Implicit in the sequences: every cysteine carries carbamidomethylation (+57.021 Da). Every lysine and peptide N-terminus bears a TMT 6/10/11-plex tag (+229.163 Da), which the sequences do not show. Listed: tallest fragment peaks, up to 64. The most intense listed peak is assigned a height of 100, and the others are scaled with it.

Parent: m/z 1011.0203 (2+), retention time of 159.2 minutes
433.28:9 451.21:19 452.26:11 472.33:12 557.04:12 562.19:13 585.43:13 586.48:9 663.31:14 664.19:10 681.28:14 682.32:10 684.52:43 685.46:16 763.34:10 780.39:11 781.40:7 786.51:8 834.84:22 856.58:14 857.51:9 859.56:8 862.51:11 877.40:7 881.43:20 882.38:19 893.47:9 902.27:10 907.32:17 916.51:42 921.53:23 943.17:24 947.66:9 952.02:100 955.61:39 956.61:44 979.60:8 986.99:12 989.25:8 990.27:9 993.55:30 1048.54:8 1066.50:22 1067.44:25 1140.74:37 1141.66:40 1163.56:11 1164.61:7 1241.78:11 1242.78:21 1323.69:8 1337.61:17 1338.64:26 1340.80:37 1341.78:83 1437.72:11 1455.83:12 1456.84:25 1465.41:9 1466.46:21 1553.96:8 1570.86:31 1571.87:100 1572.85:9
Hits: {"EILVGDVGQTVDDPYAT": "very high"}
Molecular formula: C86[13C]4H142N19[15N]O32
Calculated mass: 2020.0204 Da
Mass error: +2.8 ppm
Bond coverage: 10 of 16
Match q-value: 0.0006
From protein: Cofilin-1 (CFL1, P23528)
Position in protein: 54-70
Protein's organism: Homo sapiens
Observed mass: 2020.026 Da
Fragment matches:
433.28 9 y4-H2O
451.21 19 y4
452.26 11 none
472.33 12 b2
557.04 12 none
562.19 13 none
585.43 13 b3
586.48 9 none
663.31 14 y6-H2O
664.19 10 none
681.28 14 y6
682.32 10 none
684.52 43 b4
685.46 16 b4+i
763.34 10 y7-NH3
780.39 11 y7
781.40 7 none
786.51 8 none
834.84 22 none
856.58 14 b6
857.51 9 b6+i
859.56 8 none
862.51 11 none
877.40 7 none
881.43 20 y8
882.38 19 none
893.47 9 none
902.27 10 none
907.32 17 none
916.51 42 none
921.53 23 none
943.17 24 none
947.66 9 none
952.02 100 none
955.61 39 b7
956.61 44 none
979.60 8 none
986.99 12 none
989.25 8 none
990.27 9 none
993.55 30 none
1048.54 8 y10-H2O
1066.50 22 y10
1067.44 25 none
1140.74 37 b9
1141.66 40 none
1163.56 11 none
1164.61 7 none
1241.78 11 b10
1242.78 21 none
1323.69 8 b11-NH3
1337.61 17 y13
1338.64 26 none
1340.80 37 b11
1341.78 83 none
1437.72 11 none
1455.83 12 b12
1456.84 25 none
1465.41 9 none
1466.46 21 none
1553.96 8 b13-NH3
1570.86 31 b13
1571.87 100 none
1572.85 9 none

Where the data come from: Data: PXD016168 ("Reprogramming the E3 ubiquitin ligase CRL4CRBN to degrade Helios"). Taxon: Homo sapiens. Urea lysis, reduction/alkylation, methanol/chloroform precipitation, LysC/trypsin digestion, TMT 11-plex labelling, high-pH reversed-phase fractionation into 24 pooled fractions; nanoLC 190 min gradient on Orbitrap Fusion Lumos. Sample conditions: run type: fraction series; strain: Jurkat; material: cells; health: T-cell acute lymphoblastic leukemia cell line; time: 4 hours; tmt channels: vehicle (DMSO) x3, ALV1 1 µM, ALV2 1 µM; fraction: 8. The digest was prepared with trypsin. Mass spectrometer Orbitrap Fusion Lumos, fragmentation CID. Fragment m/z values are accurate only to about 0.5.